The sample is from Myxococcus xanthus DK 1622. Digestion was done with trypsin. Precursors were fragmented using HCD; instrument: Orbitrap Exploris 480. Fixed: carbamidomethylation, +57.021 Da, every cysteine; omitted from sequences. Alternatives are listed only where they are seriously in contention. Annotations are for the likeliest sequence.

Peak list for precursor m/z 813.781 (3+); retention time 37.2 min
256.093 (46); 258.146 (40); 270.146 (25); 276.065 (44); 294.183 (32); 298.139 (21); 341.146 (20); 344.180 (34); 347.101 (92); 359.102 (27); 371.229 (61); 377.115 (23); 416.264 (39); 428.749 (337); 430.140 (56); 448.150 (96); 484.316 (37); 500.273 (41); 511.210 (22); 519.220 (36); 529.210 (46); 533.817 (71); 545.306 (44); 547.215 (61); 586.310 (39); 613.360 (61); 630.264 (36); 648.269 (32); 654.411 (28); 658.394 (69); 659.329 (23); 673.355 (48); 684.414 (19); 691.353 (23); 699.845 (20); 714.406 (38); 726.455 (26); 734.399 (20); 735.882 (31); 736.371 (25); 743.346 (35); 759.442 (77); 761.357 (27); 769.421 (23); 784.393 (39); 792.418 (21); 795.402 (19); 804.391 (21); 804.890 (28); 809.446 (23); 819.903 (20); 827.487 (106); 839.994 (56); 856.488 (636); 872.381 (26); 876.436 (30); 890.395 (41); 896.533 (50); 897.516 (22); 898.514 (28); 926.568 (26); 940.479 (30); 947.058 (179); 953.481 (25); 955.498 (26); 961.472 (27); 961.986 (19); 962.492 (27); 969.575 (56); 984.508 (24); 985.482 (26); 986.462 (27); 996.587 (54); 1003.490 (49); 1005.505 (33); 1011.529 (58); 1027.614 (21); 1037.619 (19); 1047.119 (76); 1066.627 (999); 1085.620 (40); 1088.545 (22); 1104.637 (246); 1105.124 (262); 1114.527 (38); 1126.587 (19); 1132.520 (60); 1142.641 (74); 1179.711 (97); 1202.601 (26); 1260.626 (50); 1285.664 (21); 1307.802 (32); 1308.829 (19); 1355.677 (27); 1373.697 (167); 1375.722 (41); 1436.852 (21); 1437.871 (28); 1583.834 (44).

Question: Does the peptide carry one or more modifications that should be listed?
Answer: Nope.

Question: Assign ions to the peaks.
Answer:
EK internal	258.15
CD internal	276.07
TLE internal	344.18
b3	347.10
CDT-H2O internal	359.10
IEK internal	371.23
CDT internal	377.12
y4	416.26
y8++	428.75
b4-H2O	430.14
b4	448.15
IEKI internal	484.32
EIEK internal	500.27
b5-H2O	529.21
y10++	533.82
y5	545.31
b5	547.22
b6-H2O	630.26
b6	648.27
y12++	654.41
y6	658.39
b13++	735.88
b7-H2O	743.35
y7	759.44
b7	761.36
b14++	792.42
y15++	839.99
y8	856.49
b8-H2O	872.38
b8	890.40
y16++	896.53
y17++	947.06
y9	969.58
b9-H2O	985.48
y18++	996.59
b9	1003.49
y19++	1047.12
y10	1066.63
y20++	1104.64
b10-H2O	1114.53
b10	1132.52
y11	1179.71
b11	1260.63
y12	1307.80
b12-H2O	1355.68
b12	1373.70
y13	1436.85
b14	1583.83

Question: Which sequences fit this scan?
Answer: ACDTVTLEIEKIPLPTLEAVAR
Posterior probability: 0.99
Runners-up: none

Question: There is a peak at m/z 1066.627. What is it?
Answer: The ion observed at m/z 1066.627 is y10. It represents the last 10 residues (PLPTLEAVAR), charge 1+.

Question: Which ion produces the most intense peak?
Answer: That peak, m/z 1066.627, is y10: the last 10 residues (PLPTLEAVAR), charge 1+.